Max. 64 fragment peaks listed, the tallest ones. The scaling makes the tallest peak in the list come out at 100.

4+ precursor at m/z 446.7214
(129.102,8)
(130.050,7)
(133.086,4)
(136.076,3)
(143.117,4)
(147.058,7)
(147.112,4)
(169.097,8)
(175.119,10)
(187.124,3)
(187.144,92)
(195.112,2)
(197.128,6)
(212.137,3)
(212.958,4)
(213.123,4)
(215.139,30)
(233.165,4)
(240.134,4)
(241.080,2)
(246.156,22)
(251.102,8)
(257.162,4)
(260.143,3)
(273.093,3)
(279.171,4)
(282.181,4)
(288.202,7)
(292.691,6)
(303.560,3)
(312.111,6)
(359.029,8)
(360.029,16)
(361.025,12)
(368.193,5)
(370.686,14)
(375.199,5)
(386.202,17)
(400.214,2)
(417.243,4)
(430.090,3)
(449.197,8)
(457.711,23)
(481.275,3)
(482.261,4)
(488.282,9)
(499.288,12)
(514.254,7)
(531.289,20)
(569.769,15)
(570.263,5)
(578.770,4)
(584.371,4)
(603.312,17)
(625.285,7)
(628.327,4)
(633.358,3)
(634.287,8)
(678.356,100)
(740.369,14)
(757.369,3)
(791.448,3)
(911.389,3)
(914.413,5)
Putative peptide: KQELEEIC(pam)HDLEAR
ID confidence: firm, 99%
Calculated monoisotopic mass: 1782.8570 Da
Precursor mass error: -0.3 ppm
Backbone bonds with an ion: 12 of 13
Peaks accounted for: 175.12 = y(1) | 240.13 = b(2)-NH3 | 246.16 = y(2) | 257.16 = b(2) | 368.19 = b(3)-H2O | 370.69 = y(6)++ | 375.20 = y(3) | 386.20 = b(3) | 449.20 = y(7)-NH3++ | 457.71 = y(7)++ | 481.28 = b(4)-H2O | 482.26 = b(4)-NH3 | 488.28 = y(4) | 499.29 = b(4) | 514.25 = y(8)++ | 569.77 = y(9)-H2O++ | 570.26 = y(9)-NH3++ | 578.77 = y(9)++ | 603.31 = y(5) | 628.33 = b(5) | 634.29 = y(10)-H2O++ | 740.37 = y(6) | 757.37 = b(6) | 914.41 = y(7)

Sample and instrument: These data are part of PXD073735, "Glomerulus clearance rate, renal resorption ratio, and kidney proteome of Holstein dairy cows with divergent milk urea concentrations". The sample was taken from Bos taurus. Experimental condition: strain: German Holstein; material: kidney cortex and medulla; medium: total mixed ration, 15% crude protein. enzyme=trypsin. Mass spectrometer: Q Exactive HF.